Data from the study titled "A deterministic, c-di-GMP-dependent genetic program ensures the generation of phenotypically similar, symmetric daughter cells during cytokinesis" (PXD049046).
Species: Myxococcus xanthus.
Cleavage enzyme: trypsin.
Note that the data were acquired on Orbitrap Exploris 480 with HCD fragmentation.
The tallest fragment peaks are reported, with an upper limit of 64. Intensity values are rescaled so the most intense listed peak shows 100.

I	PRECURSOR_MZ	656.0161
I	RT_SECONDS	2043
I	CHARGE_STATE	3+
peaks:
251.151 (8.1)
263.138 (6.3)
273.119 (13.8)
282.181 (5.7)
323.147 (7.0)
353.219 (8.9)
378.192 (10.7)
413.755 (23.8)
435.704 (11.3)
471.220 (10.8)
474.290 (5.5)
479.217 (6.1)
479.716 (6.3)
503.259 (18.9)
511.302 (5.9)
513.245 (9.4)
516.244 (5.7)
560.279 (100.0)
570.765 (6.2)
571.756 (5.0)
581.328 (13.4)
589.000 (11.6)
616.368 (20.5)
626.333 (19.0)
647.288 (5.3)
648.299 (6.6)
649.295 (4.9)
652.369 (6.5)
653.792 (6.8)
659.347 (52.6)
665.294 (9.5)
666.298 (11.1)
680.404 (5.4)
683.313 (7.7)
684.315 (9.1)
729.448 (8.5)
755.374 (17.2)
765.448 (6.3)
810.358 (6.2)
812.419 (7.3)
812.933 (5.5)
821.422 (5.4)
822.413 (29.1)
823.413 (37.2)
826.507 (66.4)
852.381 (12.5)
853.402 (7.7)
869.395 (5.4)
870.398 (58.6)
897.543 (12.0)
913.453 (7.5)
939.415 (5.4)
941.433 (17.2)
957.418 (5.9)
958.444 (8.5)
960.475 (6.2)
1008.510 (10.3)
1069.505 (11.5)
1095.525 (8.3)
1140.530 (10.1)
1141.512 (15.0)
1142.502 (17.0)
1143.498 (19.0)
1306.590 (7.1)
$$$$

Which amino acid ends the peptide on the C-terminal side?
Lysine, symbol K.

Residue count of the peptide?
Residue count: 18.

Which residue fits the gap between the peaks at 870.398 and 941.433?
Spacing 71.035 -> alanine (A), residue mass 71.037.

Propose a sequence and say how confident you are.
* HLFDLEDAQAPIAALDVK: 0.99

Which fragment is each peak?
826.507: y8, 870.398: b7, 413.755: y8++, 616.368: y6, 626.333: b5, 755.374: b6, 941.433: b8, 581.328: int PIAALD, 852.381: b7-H2O, 897.543: y9, 1069.505: b9, 435.704: b7++, 471.220: b8++, 378.192: b6++, 1140.530: b10, 513.245: b4, 353.219: int APIA, 729.448: y7, 251.151: b2, 570.765: b10++, 282.181: int API, 474.290: y4
Probable second peptide in the scan: NAHSATTWSGQYVGGAEAR/3 at m/z 654.97, with 323.147: b3, 503.259: y5, 560.279: y6, 659.347: y7, 683.313: b7, 822.413: y8, 869.395: b8